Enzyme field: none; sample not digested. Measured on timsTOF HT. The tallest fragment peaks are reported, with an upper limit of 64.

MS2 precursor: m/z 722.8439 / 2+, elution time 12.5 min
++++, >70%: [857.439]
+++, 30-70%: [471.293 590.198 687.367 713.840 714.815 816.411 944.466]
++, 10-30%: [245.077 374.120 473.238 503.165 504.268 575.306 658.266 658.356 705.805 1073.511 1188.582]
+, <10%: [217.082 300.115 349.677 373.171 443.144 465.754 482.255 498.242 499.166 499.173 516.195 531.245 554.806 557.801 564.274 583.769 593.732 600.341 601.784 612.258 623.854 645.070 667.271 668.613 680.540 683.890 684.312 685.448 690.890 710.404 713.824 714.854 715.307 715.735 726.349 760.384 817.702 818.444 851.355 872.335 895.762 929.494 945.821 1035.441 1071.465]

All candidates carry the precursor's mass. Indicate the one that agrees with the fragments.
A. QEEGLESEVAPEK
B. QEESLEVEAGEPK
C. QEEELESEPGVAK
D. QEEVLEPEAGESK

Answer: C

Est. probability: 99%
Peak assignments: {"471.29": "y5", "499.17": "b4-NH3", "516.20": "b4", "600.34": "y6", "612.26": "b5-NH3", "687.37": "y7", "713.84": "precursor-H2O(2+)", "816.41": "y8", "929.49": "y9"}
Probably co-isolated: DEEESPGQAKDEL, charge 2, m/z 723.82; its peaks: b2 245.08, b3 374.12, b4 503.17, y4 504.27, y5 575.31, b5 590.20, y7 760.38, y8 857.44, y9 944.47, b10 1071.47, y10 1073.51